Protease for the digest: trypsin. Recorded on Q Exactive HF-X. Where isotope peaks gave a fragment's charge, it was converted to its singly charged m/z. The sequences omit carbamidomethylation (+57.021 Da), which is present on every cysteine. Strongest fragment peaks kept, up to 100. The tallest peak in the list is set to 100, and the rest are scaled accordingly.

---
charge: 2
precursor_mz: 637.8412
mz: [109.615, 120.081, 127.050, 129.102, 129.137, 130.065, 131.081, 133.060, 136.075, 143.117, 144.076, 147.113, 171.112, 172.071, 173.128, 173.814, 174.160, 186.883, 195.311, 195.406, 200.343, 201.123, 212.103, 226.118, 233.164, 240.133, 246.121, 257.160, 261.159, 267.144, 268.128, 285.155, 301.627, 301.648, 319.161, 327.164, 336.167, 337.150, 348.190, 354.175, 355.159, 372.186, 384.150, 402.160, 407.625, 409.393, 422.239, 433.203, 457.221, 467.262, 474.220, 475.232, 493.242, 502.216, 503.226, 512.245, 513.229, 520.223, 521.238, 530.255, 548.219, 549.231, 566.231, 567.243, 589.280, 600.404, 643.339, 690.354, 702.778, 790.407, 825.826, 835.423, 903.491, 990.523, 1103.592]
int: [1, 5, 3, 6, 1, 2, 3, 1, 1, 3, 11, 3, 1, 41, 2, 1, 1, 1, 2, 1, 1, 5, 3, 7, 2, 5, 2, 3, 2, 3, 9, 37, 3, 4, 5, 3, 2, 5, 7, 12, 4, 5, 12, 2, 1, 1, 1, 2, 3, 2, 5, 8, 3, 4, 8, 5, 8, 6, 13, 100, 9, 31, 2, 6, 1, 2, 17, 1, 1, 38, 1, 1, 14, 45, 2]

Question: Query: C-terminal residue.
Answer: It is lysine (K).

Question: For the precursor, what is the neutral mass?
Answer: (m/z − 1.00728) × 2 = 1273.668 Da.

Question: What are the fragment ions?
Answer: 147.11 -> y1+ +K; 319.16 -> y3+ +GD; 433.20 -> y4+ +N; 530.26 -> y5+ +P; 643.34 -> y6+ +L; 790.41 -> y7+ +F; 903.49 -> y8+ +I; 990.52 -> y9+ +S; 172.07 -> b2+ +NG; 285.16 -> b3+ +L; 372.19 -> b4+ +S; 129.10 -> y1-H2O+; 512.25 -> y5-H2O+; 513.23 -> y5-NH3+; 267.14 -> b3-H2O+; 268.13 -> b3-NH3+; 354.18 -> b4-H2O+; 355.16 -> b4-NH3+; 467.26 -> b5-H2O+; 144.08 -> a2+; 257.16 -> a3+; 143.12 -> internal GL-CO; 171.11 -> internal GL; 173.13 -> internal LS-CO; 201.12 -> internal LS; 212.10 -> internal PN; 233.16 -> internal IF-CO; 261.16 -> internal IF; 348.19 -> internal SIF; 384.15 -> internal PNGD; 120.08 -> imm(F)

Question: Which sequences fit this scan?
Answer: NGLSIFLPNGDK - firm, 99%

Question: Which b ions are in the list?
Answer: b2, b3 and b4.

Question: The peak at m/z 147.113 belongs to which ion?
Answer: You are looking at y1+ at m/z 147.113, which corresponds to the last residue (K), charge 1+.

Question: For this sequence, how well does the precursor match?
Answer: Expected m/z 637.8406; deviation +0.9 ppm.

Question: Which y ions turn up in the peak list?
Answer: y1, y3, y4, y5, y6, y7, y8 and y9.